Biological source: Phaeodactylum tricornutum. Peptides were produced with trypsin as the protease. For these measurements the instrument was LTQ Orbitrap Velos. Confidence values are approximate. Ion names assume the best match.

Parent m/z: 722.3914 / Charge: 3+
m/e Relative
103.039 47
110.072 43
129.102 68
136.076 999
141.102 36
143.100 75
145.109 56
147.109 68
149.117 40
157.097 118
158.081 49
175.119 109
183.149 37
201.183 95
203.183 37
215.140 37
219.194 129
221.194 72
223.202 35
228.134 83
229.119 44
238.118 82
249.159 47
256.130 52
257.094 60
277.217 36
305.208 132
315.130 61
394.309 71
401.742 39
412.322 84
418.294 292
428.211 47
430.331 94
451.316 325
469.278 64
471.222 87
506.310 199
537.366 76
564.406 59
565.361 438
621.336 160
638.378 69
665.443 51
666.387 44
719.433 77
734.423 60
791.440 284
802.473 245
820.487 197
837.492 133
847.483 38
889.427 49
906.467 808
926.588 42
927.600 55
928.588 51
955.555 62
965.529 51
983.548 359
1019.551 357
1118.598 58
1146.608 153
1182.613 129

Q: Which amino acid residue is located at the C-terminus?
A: It is arginine (R).

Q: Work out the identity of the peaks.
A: 175.119: y1 +R | 506.310: y4 +ALF | 621.336: y5 +D | 734.423: y6 +I | 791.440: y7 +G | 906.467: y8 +N(+0.98) | 1019.551: y9 +L | 1182.613: y10 +Y | 418.294: b1 +(+304.21)-L | 565.361: b2 +F | 719.433: b4 +PG | 820.487: b5 +T | 983.548: b6 +Y | 1146.608: b7 +Y | 802.473: b5-H2O | 965.529: b6-H2O | 537.366: a2 | 955.555: a6 | 229.119: internal-LN(+0.98) | 238.118: internal-PGT-H2O | 256.130: internal-PGT | 136.076: immonium Y

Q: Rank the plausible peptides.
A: {"(+304.21)-LFPGTYYLN(+0.98)GIDALFR": 0.99}

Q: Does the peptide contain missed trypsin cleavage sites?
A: Missed cleavages: none.

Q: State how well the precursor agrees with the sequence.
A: The calculated value is m/z 722.3910, and the resulting error is +0.6 ppm.

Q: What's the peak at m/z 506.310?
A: That's y4 at m/z 506.310, in other words the last 4 residues (ALFR), charge 1+.